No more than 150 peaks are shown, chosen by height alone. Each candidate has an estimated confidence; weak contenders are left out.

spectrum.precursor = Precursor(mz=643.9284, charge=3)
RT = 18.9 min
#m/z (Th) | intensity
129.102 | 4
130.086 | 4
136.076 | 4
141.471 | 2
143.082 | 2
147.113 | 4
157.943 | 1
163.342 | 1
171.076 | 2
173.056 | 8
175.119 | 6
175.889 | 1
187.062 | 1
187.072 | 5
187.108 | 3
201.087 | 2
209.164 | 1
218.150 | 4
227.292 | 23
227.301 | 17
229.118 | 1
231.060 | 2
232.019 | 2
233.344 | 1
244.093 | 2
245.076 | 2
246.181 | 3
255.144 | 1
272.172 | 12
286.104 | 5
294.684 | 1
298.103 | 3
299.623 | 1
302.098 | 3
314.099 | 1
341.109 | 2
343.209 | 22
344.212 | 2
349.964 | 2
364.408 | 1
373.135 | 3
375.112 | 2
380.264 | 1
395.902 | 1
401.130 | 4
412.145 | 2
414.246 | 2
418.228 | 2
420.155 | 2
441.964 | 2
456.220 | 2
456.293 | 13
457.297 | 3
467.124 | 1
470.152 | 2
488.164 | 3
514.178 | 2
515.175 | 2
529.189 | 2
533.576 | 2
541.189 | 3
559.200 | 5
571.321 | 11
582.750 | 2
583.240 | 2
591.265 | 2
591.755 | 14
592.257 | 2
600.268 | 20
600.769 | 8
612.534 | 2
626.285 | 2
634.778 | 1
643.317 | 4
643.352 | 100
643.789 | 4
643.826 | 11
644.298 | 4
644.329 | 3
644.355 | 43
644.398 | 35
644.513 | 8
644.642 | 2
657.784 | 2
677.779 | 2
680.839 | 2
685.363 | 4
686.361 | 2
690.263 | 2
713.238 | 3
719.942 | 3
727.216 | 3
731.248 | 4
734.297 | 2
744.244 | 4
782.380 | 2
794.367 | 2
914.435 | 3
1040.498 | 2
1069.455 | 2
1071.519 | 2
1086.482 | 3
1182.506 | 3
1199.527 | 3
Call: GDEGEAGDP[Oxidation]GDDNNDIAPR (probable)
Modifications: oxidation on P9
Formula: C74H112N24O37
Calculated monoisotopic mass: 1928.7620 Da
Precursor mass error: +0.7 ppm
Taxon: Homo sapiens
Measured neutral mass: 1928.763 Da
Fragment matches: internal P[Oxidation]G-CO 143.082, internal P[Oxidation]G 171.076, b2+ 173.056, y1+ 175.119, internal EG 187.072, internal EA 201.087, internal DI 229.118, internal DD 231.060, internal AGD 244.093, internal DE 245.076, y2-NH3+ 255.144, y2+ 272.172, internal GDP[Oxidation] 286.104, b3+ 302.098, b4-H2O+ 341.109, y3+ 343.209, y3+ isotope 344.212, internal EAGD 373.135, internal DP[Oxidation]GD 401.130, y4+ 456.293, y4+ isotope 457.297, b5-H2O+ 470.152, b5+ 488.164, internal P[Oxidation]GDDN 515.175, b6-H2O+ 541.189, b6+ 559.200, y5+ 571.321, y11-H2O++ 591.265, y11-NH3++ 591.755, y11-NH3++ isotope 592.257, y11++ 600.268, y11++ isotope 600.769, y12++ 657.784, y13-NH3++ 677.779, y6+ 685.363, y6+ isotope 686.361, b8-H2O+ 713.238, b8+ 731.248, y7-NH3+ 782.380, y8+ 914.435, y10-NH3+ 1069.455, y10+ 1086.482, y11-NH3+ 1182.506, y11+ 1199.527

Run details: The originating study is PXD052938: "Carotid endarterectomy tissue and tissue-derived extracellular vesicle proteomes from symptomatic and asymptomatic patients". Sample species: Homo sapiens. Cleavage enzyme: trypsin. Data were collected with HCD fragmentation on Orbitrap Exploris 480.